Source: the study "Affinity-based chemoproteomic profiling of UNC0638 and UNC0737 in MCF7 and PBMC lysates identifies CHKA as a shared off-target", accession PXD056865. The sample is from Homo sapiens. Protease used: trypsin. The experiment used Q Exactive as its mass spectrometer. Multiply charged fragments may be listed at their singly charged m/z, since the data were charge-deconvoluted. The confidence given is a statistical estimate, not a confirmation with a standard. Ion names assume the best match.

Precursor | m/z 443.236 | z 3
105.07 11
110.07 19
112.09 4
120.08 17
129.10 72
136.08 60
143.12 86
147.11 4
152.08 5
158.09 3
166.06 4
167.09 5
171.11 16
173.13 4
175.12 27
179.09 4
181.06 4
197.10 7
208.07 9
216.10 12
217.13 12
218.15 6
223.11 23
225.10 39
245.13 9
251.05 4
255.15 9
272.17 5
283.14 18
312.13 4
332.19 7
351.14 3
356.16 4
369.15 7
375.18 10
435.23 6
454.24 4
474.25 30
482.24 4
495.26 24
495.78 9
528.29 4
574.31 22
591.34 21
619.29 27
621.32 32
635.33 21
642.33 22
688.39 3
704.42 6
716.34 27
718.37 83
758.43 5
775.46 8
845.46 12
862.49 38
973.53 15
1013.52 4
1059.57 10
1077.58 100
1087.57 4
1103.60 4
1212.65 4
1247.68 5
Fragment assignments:
y6	718.37
b2	225.10
y5	621.32
y4	474.25
y1	175.12
H immonium	110.07
F immonium	120.08
y3	375.18
y2-NH3	255.15
a2	197.10
b4	369.15
y2	272.17
R-NH3 immonium	112.09
b3	312.13
b5	482.24
a5	454.24
y10	1103.60
y1-NH3	158.09
b4-H2O	351.14
Likeliest peptide: SHSGLKPFVCPR, 0.99
Elemental formula: C59H94N18O15S; Share of listed intensity explained: 29%; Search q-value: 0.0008; Protein match: Zinc finger protein 787 (ZNF787, Q6DD87); Position in protein: 171-182; Observed mass: 1326.686 Da; Stretches of unproven order: S1-H2